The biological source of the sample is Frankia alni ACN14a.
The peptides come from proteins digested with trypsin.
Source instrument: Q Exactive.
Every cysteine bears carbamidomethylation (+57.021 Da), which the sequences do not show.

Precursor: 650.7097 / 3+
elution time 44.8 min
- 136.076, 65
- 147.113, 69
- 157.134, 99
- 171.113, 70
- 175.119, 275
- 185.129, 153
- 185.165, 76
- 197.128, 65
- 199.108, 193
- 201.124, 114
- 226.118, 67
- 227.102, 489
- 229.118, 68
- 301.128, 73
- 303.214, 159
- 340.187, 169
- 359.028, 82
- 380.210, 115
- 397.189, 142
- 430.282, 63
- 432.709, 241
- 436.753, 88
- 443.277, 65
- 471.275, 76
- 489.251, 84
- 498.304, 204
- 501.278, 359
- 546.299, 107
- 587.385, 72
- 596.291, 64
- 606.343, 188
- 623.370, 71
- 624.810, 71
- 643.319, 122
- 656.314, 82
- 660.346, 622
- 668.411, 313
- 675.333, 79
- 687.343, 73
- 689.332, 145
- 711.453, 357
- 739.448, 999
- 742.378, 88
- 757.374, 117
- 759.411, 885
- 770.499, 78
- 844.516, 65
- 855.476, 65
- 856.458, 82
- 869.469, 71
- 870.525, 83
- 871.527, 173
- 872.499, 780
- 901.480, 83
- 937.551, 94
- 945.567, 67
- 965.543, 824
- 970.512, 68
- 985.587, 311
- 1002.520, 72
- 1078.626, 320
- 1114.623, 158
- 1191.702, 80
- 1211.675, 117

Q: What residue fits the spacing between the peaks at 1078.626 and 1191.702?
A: The interval measures 113.076 and matches leucine or isoleucine (L/I), residue mass 113.084.

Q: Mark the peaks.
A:
171.11	internal-LG
175.12	y1
199.11	internal-PE-CO
201.12	internal-LD-CO
226.12	internal-GAP
227.10	internal-PE
229.12	internal-LD
303.21	y2
340.19	internal-PEI
380.21	y6(2+)
436.75	y7(2+)
498.30	b4
546.30	y4
606.34	y10(2+)
643.32	y5-NH3
660.35	y5
668.41	b6
711.45	a7
739.45	b7
759.41	y6
855.48	y7-NH3
872.50	y7
937.55	a9
965.54	b9
985.59	y8
1078.63	b10
1114.62	y9
1191.70	b11
1211.68	y10

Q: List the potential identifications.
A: RLLDLGAPEIIVNNEKR
Confidence: high